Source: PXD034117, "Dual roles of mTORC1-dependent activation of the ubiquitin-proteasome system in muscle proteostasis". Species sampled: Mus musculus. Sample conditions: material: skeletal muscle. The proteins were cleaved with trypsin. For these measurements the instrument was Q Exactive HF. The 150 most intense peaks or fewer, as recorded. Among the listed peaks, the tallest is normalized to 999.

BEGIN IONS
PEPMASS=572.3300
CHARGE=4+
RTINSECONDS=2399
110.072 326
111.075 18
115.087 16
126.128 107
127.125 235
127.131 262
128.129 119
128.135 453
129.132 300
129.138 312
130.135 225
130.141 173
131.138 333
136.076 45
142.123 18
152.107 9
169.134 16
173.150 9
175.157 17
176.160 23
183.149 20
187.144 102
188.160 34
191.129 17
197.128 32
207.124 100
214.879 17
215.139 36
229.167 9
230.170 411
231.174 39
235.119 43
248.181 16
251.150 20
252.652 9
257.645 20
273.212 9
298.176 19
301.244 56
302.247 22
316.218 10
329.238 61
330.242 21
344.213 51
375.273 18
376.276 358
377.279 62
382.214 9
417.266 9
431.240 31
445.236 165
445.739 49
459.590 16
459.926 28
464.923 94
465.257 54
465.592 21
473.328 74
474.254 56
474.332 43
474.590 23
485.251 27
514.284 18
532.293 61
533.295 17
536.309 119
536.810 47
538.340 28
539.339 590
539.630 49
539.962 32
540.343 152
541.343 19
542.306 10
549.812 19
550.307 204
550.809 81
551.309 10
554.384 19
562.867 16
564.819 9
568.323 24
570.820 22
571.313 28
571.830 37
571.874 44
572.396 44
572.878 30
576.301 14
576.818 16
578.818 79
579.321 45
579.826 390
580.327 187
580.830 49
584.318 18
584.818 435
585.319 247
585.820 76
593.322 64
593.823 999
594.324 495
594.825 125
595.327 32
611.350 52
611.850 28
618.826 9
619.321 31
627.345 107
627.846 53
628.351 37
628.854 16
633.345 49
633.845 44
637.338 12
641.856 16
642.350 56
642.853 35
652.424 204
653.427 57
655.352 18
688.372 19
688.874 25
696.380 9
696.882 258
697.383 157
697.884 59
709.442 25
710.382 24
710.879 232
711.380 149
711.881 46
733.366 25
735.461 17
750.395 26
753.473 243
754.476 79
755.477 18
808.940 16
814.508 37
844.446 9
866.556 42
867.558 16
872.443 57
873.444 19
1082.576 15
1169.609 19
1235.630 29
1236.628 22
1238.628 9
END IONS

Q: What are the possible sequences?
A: {"(tmt)-NTSSNRPLSPHLTIYK(tmt)": 0.99}

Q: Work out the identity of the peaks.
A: 593.82 (b9^2), 539.34 (y2), 594.32 (b9^2 M+1), 128.14 (tag reporter), 584.82 (b9-18^2), 230.17 (whole tag), 376.28 (y1), 131.14 (tag reporter), 110.07 (imm H), 129.14 (tag reporter), 129.13 (tag reporter), 127.13 (tag reporter), 585.32 (b9-18^2 M+1), 753.47 (y4), 127.13 (tag reporter), 710.88 (b11^2), 130.14 (tag reporter), 550.31 (b8^2), 652.42 (y3), 130.14 (tag reporter), 445.24 (b6^2), 540.34 (y2 M+1), 711.38 (b11^2 M+1), 594.83 (b9^2 M+2), 128.13 (tag reporter), 126.13 (tag reporter), 187.14 (internal LT-28), 207.12 (internal PH-28), 550.81 (b8^2 M+1), 754.48 (y4 M+1), 585.82 (b9-18^2 M+2), 377.28 (y1 M+1), 532.29 (b3), 872.44 (b6-17), 653.43 (y3 M+1), 474.25 (b11^3), 642.35 (b10^2), 344.21 (b1), 445.74 (b6^2 M+1), 633.35 (b10-18^2), 711.88 (b11^2 M+2), 136.08 (imm Y), 633.85 (b10-18^2 M+1), 235.12 (internal PH), 866.56 (y5), 231.17 (whole tag M+1), 215.14 (internal LT), 642.85 (b10^2 M+1), 595.33 (b9^2 M+3), 197.13 (internal LT-18), 619.32 (b4), 485.25 (b7-17^2), 733.37 (b5), 474.59 (b11^3 M+1), 251.15 (internal HL), 873.44 (b6-17 M+1), 541.34 (y2 M+2), 298.18 (internal PLS), 1169.61 (b9-17), 111.08 (imm H M+1), 514.28 (b3-18), 755.48 (y4 M+2), 533.30 (b3 M+1), 735.46 (y4-18), 808.94 (b13-18^2), 867.56 (y5 M+1), 1082.58 (b8-17), 316.22 (a1), 551.31 (b8^2 M+2), 417.27 (a2)

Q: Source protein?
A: Succinate dehydrogenase cytochrome b560 subunit, mitochondrial (Sdhc, Q9CZB0), residues 45 to 60.

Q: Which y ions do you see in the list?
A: y1, y2, y3, y4 and y5.

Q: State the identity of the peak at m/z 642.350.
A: At m/z 642.350: b10^2, corresponding to the first 10 residues (NTSSNRPLSP), charge 2+.

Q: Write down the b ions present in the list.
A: b1, b3, b4, b5, b6, b8, b9, b10 and b11.